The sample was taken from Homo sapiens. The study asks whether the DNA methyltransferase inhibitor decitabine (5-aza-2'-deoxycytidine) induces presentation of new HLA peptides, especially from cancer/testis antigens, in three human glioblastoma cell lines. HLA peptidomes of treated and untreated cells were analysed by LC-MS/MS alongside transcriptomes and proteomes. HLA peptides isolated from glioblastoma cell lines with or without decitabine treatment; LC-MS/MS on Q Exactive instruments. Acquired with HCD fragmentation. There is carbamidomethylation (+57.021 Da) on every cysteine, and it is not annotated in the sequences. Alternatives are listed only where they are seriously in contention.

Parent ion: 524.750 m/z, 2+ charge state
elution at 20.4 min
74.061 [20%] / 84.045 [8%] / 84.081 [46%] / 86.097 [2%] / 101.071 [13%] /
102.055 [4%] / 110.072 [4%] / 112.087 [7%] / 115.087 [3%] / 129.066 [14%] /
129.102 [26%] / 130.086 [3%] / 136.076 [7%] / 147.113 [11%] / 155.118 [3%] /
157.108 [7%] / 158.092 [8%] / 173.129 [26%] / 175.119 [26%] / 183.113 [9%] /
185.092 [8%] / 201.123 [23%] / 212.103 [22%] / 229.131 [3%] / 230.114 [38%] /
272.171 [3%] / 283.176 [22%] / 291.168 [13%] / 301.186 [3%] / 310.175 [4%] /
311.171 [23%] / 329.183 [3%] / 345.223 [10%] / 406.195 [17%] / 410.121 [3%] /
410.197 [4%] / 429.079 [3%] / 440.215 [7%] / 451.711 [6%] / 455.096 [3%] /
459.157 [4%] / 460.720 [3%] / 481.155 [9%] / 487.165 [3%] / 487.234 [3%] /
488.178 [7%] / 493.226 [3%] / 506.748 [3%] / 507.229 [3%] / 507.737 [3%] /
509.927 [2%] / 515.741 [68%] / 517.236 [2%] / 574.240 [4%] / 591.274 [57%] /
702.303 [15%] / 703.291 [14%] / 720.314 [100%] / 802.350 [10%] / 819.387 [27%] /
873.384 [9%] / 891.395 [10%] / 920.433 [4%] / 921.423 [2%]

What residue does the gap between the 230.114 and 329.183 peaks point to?
A difference of 99.069 is observed; it matches valine (V), residue mass 99.068.

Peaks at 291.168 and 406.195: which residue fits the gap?
Gap: 115.027 | Match: asparagine (N) with deamidation | Residue mass: 115.027

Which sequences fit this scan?
#1 GATVEGQN[Deamidated]GSK (0.99)

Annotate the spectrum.
* 74.06 = imm T
* 84.05 = imm E-H2O
* 84.08 = imm K-NH3
* 101.07 = a2+
* 102.06 = imm E
* 129.07 = b2+
* 129.10 = y1-H2O+
* 130.09 = y1-NH3+
* 147.11 = y1+
* 173.13 = int TV-CO
* 183.11 = int TV-H2O
* 201.12 = int TV
* 212.10 = b3-H2O+
* 230.11 = b3+
* 291.17 = y3+
* 301.19 = a4+
* 311.17 = b4-H2O+
* 329.18 = b4+
* 406.20 = y4+
* 410.20 = y8++
* 440.22 = b5-H2O+
* 451.71 = y9-H2O++
* 460.72 = y9++
* 487.23 = y10-H2O++
* 515.74 = parent-H2O++
* 591.27 = y6+
* 702.30 = y7-H2O+
* 703.29 = y7-NH3+
* 720.31 = y7+
* 802.35 = y8-NH3+
* 819.39 = y8+
* 920.43 = y9+

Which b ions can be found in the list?
b2, b3 and b4.

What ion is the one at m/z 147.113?
That's y1+ at m/z 147.113, in other words the last residue (K), charge 1+.